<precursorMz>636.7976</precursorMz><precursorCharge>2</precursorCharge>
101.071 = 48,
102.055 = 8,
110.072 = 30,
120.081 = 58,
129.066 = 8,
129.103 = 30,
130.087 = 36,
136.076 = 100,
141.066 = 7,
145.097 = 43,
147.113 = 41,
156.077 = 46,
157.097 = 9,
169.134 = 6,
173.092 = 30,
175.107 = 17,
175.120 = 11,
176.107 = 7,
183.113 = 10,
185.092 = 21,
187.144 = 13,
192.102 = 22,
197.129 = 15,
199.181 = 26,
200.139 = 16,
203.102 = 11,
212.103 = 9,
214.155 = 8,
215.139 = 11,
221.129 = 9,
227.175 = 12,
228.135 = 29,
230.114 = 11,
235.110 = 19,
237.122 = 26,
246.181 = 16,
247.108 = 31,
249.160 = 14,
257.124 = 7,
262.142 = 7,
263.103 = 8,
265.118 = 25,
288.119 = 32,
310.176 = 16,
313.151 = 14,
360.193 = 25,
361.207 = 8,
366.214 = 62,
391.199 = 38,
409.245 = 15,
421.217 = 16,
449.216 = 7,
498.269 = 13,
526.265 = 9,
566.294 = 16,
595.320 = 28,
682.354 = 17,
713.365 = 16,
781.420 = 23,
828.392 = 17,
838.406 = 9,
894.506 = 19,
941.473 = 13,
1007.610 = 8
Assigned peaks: 366.214 -> y3; 120.081 -> imm F; 156.077 -> y1; 145.097 -> a2; 288.119 -> b3; 173.092 -> b2; 110.072 -> imm H; 838.406 -> y8
First choice: TADFSGNDVPLH [0.55]; alternatively anything else [0.45]
Precursor neutral mass: 1271.581 Da

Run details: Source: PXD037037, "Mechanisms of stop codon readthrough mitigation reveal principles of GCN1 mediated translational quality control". Species in the dataset: Caenorhabditis elegans and Homo sapiens. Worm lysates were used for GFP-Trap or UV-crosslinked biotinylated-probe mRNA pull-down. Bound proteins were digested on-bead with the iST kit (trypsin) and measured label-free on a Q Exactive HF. Proteolysis was carried out with trypsin. Measured on Q Exactive HF (HCD).